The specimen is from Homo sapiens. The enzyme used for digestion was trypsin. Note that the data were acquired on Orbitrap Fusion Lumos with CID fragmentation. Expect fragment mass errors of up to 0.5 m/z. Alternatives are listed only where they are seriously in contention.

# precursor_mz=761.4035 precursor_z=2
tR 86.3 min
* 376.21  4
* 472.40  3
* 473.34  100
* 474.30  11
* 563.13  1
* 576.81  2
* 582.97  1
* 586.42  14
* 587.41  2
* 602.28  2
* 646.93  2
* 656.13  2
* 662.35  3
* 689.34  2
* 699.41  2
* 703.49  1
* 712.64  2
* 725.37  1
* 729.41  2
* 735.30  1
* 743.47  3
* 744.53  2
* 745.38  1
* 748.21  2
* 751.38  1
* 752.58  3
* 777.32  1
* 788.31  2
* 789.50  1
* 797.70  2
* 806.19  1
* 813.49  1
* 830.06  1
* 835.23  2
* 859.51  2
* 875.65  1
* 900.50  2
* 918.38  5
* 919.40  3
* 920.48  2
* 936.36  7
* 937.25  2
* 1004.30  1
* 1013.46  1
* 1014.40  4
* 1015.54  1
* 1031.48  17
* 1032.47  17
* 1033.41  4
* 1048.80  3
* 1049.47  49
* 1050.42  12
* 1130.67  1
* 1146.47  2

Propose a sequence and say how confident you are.
ETFEDSNLIPK[TMT6plex]
Match probability: 0.99

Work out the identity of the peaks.
376.21 is y1, 473.34 is y2, 474.30 is y2 13C, 586.42 is y3, 587.41 is y3 13C, 699.41 is y4, 752.58 is precursor-H2O 2+, 918.38 is b8-H2O, 936.36 is b8, 937.25 is b8 13C, 1031.48 is b9-H2O, 1032.47 is b9-NH3, 1033.41 is b9-NH3 13C, 1049.47 is b9, 1050.42 is b9 13C

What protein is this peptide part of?
Asparagine synthetase [glutamine-hydrolyzing] (ASNS, P08243), residues 450 to 460.

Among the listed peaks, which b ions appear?
b8 and b9.

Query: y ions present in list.
y1, y2, y3 and y4.